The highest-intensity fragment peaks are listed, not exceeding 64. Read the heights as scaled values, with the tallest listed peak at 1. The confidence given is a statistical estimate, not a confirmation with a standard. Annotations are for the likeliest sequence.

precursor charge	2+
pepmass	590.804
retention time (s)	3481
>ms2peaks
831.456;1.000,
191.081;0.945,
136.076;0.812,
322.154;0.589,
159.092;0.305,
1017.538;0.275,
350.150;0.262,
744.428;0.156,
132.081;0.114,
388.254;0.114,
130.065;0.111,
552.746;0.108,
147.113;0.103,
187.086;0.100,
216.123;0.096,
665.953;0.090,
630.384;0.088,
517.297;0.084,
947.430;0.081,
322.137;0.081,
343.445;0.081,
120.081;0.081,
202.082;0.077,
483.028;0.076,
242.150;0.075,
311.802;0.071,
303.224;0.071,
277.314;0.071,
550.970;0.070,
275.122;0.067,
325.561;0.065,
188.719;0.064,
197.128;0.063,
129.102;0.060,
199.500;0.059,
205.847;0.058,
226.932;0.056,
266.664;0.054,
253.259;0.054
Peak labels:
147.113  y1
388.254  y4
517.297  y5
630.384  y6
744.428  y7
831.456  y8
1017.538  y9
350.150  b2
129.102  y1-18
322.154  a2
202.082  SN internal
242.150  GAL internal
136.076  imm Y
159.092  imm W
Plausible peptides:
#1 YWSNLEGALK (99%)
Molecular formula: C55H81N13O16
Calculated mass: 1179.5924 Da
Matched intensity: 59%
Bond coverage: 7 of 9
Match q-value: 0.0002
Measured neutral mass: 1179.593 Da

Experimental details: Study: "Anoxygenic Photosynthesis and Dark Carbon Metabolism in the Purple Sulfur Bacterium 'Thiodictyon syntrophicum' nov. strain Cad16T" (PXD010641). The sample was sourced from Candidatus Thiodictyon syntrophicum str. Cad16. Recorded for this sample: strain: Cad16T; genome: GCA_002813775.1; material: cells from in situ dialysis bag culture; medium: autotrophic Pfennig's medium II; setting: Lake Cadagno chemocline, in situ. The sample was digested using trypsin. The peptide ions were fragmented by HCD; the mass spectrometer was Q Exactive.